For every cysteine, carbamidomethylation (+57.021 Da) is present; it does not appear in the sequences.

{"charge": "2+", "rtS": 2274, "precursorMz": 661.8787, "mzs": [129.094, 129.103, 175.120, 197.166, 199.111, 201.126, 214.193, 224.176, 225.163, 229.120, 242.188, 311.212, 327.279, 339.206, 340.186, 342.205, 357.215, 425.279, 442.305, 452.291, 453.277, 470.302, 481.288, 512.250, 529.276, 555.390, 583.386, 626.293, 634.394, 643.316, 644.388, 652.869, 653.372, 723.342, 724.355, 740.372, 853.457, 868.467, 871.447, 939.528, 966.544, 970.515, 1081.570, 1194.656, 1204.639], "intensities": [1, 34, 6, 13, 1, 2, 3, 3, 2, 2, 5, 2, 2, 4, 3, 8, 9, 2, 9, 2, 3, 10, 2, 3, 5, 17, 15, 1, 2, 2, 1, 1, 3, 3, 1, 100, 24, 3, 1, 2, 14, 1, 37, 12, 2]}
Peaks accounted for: y1 = 175.120; ID-CO internal = 201.126; a2 = 214.193; b2-H2O = 224.176; b2-NH3 = 225.163; ID internal = 229.120; b2 = 242.188; b3-H2O = 339.206; b3-NH3 = 340.186; IDI internal = 342.205; b3 = 357.215; a4 = 442.305; b4-H2O = 452.291; b4-NH3 = 453.277; b4 = 470.302; y4-NH3 = 512.250; y4 = 529.276; a5 = 555.390; b5 = 583.386; y5-NH3 = 626.293; y5 = 643.316; p-H2O^2 = 652.869; p-NH3^2 = 653.372; y6-NH3 = 723.342; y6 = 740.372; y7 = 853.457; y8 = 966.544; y9 = 1081.570; y10 = 1194.656
Peptide candidates:
#1 KIDIIPNPQER, near certain
PTMs: none | Matched intensity: 82%

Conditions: The sample is from Homo sapiens. Method used for fragmentation: HCD.